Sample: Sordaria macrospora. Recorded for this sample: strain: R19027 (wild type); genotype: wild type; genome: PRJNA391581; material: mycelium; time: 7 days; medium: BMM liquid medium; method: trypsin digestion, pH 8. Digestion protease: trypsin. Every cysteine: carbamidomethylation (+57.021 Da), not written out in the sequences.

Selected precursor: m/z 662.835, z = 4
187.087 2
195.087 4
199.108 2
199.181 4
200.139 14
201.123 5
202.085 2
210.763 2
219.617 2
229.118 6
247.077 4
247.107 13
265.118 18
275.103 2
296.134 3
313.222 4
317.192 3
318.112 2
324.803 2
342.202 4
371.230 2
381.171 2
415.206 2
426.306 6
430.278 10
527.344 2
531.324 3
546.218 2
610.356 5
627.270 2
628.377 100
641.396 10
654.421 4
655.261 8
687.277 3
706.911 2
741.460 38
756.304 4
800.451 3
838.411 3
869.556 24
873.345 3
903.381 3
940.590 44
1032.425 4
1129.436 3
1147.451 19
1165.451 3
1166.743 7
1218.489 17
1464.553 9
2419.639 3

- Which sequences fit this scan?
  EYWGHTFEDAMDLIAKLPTIAAR
Match confidence: 99%

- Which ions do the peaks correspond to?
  [(195.087, "int(GH)"), (199.108, "int(PT)"), (200.139, "int(AK)"), (201.123, "int(DL-CO)"), (229.118, "int(DL)"), (265.118, "a(2)"), (275.103, "b(2)-H2O"), (296.134, "int(GHT)"), (313.222, "int(IAK)"), (317.192, "y(3)"), (318.112, "int(DAM)"), (342.202, "int(DLI)"), (371.230, "y(7)^2"), (426.306, "int(LIAK)"), (430.278, "y(4)"), (527.344, "y(10)^2"), (531.324, "y(5)"), (610.356, "y(6)-H2O"), (628.377, "y(6)"), (641.396, "y(12)^2"), (655.261, "b(5)-H2O"), (706.911, "y(13)^2"), (741.460, "y(7)"), (756.304, "b(6)-H2O"), (869.556, "y(8)"), (903.381, "b(7)-H2O"), (940.590, "y(9)"), (1032.425, "b(8)-H2O"), (1147.451, "b(9)-H2O"), (1165.451, "b(9)"), (1166.743, "y(11)"), (1218.489, "b(10)-H2O"), (1464.553, "b(12)-H2O")]

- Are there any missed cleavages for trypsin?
  The missed-cleavage count is 1, with no cut after K16.

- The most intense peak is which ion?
  What appears at m/z 628.377 is y(6), namely the last 6 residues (PTIAAR), charge 1+.

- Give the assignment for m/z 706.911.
  The annotation at m/z 706.911 is y(13)^2, which stands for the last 13 residues (MDLIAKLPTIAAR), charge 2+.